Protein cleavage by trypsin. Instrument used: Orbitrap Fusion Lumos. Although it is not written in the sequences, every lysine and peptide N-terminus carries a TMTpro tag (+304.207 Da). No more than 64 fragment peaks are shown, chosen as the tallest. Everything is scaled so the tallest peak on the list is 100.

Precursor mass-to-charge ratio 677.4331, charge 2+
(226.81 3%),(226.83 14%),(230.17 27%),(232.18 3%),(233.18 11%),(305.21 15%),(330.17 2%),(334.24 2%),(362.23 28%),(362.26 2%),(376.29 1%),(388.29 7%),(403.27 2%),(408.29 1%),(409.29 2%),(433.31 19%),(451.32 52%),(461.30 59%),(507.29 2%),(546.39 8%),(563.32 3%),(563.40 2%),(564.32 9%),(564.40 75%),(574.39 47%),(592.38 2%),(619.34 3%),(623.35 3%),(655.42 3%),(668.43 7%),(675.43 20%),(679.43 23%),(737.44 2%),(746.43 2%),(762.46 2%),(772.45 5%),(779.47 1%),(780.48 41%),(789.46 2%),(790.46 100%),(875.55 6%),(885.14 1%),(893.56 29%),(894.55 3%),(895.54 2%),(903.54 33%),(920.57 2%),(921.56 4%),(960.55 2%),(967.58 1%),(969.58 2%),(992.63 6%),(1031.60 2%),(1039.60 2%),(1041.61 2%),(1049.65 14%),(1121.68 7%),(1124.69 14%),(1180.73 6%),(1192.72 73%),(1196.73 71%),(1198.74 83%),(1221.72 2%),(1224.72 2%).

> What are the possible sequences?
GVITDIK (prob. 99%)

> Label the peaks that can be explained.
* 790.46 = b5
* 564.40 = y2
* 461.30 = b2
* 451.32 = y1
* 574.39 = b3
* 780.48 = y4
* 903.54 = b6
* 893.56 = y5
* 362.23 = b1
* 679.43 = y3
* 675.43 = b4
* 433.31 = a2
* 305.21 = tag ion
* 546.39 = a3
* 668.43 = precursor-H2O++
* 992.63 = y6
* 875.55 = y5-H2O
* 772.45 = b5-H2O
* 762.46 = y4-H2O
* 334.24 = a1
* 330.17 = internal-ITD

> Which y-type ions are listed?
y1, y2, y3, y4, y5 and y6.

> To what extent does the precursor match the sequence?
Using the theoretical m/z of 677.4335, one obtains an error of -0.6 ppm.